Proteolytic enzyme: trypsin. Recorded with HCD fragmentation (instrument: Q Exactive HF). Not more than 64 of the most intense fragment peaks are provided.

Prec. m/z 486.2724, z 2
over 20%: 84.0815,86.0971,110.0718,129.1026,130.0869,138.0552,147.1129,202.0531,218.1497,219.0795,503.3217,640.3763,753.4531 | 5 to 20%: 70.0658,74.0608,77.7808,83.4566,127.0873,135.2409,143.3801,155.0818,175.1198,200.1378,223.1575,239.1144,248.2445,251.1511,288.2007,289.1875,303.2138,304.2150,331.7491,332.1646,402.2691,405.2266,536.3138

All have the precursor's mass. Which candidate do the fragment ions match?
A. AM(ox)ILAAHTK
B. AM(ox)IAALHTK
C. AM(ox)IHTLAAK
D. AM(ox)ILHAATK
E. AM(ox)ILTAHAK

AM(ox)IHTLAAK, labeled C.

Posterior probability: 0.99
Peak assignments:
74.0608 T immonium
84.0815 K-NH3 immonium
86.0971 L/I immonium
110.0718 H immonium
129.1026 y1-H2O
130.0869 y1-NH3
147.1129 y1
155.0818 b2-CH4SO
200.1378 y2-H2O
218.1497 y2
219.0795 b2
239.1144 int(HT)
251.1511 int(IH)
289.1875 y3
332.1646 b3
402.2691 y4
405.2266 b4-CH4SO
503.3217 y5
640.3763 y6
753.4531 y7